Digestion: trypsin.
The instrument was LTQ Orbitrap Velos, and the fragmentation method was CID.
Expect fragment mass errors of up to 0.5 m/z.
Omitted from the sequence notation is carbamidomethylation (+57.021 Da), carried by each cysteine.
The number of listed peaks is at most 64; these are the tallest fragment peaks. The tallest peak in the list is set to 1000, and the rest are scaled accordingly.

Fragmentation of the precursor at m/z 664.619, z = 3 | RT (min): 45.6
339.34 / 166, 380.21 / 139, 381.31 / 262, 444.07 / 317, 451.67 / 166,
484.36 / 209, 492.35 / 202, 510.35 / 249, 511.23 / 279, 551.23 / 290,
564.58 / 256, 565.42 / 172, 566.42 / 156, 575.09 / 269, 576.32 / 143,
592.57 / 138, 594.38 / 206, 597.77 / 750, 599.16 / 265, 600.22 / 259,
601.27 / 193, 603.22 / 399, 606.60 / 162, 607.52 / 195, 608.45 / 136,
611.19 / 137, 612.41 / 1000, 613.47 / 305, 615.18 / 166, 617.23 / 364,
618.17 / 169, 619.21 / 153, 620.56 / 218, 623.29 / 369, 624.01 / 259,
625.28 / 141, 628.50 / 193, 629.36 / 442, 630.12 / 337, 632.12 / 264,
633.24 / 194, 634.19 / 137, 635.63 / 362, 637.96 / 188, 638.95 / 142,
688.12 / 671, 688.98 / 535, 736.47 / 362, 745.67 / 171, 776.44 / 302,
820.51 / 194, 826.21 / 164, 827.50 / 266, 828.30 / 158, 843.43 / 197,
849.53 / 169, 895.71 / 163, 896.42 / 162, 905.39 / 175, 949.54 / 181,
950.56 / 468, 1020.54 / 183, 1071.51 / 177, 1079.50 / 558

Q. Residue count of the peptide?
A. It contains 15 residues.

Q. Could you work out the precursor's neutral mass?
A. The neutral mass is 1990.835 Da, from (m/z − 1.00728) × 3.

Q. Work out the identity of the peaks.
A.
- y3, 484.36
- y5, 776.44
- y6, 905.39
- y7, 1020.54
- y10^2+, 688.12
- y13^3+, 597.77
- y14^3+, 635.63
- b5, 617.23
- b7, 843.43
- y4-H2O, 629.36
- b5-H2O, 599.16
- y12^2+ or b13-H2O^2+, 827.50
- b5 iso1, 618.17

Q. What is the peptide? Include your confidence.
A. SNHYDPEEDEEYYR[+10.0083]K[+8.0142]
Conf.: very high, 99%
Other possibilities: -

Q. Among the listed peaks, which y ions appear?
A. y3, y5, y6, y7, y10, y13 and y14.

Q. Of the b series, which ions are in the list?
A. b5 and b7.

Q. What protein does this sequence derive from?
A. Tight junction protein 1 (TJP1, Q07157), residues 1343 to 1357.